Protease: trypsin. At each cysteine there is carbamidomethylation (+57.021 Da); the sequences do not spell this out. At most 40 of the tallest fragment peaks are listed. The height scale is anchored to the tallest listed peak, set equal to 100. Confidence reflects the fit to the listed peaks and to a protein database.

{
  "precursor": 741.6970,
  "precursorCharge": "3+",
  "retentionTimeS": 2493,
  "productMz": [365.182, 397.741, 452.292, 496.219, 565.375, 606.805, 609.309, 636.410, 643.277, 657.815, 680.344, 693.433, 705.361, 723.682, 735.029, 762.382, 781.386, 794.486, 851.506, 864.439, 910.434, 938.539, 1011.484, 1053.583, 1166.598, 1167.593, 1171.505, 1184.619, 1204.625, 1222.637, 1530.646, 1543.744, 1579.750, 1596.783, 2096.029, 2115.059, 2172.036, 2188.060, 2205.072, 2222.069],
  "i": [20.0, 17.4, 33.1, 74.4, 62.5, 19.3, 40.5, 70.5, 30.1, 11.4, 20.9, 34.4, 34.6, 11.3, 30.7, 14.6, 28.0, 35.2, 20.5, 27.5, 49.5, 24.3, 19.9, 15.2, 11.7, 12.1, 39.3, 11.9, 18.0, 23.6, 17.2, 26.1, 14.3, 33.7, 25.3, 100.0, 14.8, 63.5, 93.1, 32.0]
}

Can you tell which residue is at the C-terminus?
K (lysine).

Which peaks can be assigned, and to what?
y3 at 365.182, y4 at 496.219, y5 at 609.309, y6 at 680.344, y7 at 781.386, y8 at 910.434, y9 at 1011.484, y10 at 1171.505, y11 2+ at 643.277, y14 at 1530.646, b4 at 452.292, b5 at 565.375, b6 at 636.410, b7 at 693.433, b8 at 794.486, b8 2+ at 397.741, b9 at 851.506, b10 at 938.539, b12 2+ at 606.805, b15 at 1543.744, b17 2+ at 864.439, b16-H2O at 1596.783

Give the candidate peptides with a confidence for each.
RVPVIAGTGSNCTETAIMMSK
Confidence: near certain, 99%

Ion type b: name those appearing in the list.
b4, b5, b6, b7, b8, b9, b10, b12, b15 and b17.